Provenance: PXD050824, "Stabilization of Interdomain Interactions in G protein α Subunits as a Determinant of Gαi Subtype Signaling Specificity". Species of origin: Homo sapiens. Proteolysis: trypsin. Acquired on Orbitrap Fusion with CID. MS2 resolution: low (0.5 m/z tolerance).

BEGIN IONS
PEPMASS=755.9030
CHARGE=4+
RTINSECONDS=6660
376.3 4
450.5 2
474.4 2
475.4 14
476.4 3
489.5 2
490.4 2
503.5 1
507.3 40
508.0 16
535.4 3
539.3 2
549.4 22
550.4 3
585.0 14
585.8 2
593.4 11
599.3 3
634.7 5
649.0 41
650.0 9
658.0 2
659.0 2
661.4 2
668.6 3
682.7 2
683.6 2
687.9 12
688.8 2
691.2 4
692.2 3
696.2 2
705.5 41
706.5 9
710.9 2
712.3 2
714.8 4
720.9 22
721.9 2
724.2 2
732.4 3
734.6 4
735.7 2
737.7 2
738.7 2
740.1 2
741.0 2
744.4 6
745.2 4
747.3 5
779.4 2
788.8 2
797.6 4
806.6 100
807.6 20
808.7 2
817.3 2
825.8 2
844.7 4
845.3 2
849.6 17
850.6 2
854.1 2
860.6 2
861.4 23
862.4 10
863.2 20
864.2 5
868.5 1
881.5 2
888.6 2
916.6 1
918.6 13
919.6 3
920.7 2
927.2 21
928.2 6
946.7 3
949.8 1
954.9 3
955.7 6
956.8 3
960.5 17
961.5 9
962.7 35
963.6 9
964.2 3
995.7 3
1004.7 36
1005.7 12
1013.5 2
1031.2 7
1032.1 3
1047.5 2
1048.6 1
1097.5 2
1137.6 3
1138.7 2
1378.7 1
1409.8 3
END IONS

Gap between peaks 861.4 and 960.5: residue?
The gap comes to 99.1. The residue that fits is valine (V), residue mass 99.1.

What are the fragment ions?
| m/z | ion |
|---|---|
| 376.3 | y1 |
| 475.4 | y2 |
| 476.4 | y2 13C |
| 490.4 | b2 |
| 507.3 | y7^2 |
| 549.4 | b9^2 |
| 585.0 | b10^2 |
| 593.4 | y9^2 |
| 649.0 | b11^2 |
| 687.9 | y17^3 |
| 705.5 | b12^2 |
| 720.9 | y18^3 |
| 732.4 | b6 |
| 744.4 | y5 |
| 806.6 | y13^2 |
| 849.6 | b23^3 |
| 861.4 | b7 |
| 862.4 | b7 13C |
| 863.2 | y14^2 |
| 918.6 | b16^2 |
| 927.2 | y15^2 |
| 960.5 | b8 |
| 961.5 | b8 13C |
| 962.7 | y16^2 |
| 1004.7 | b18^2 |
| 1031.2 | y17^2 |

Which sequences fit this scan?
(+229.16)-MEGGGAEVHAQLPSLEGDLRGPDVK(+229.16) 99%

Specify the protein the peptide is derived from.
Neuroblast differentiation-associated protein AHNAK (AHNAK, Q09666), residues 5248 to 5272.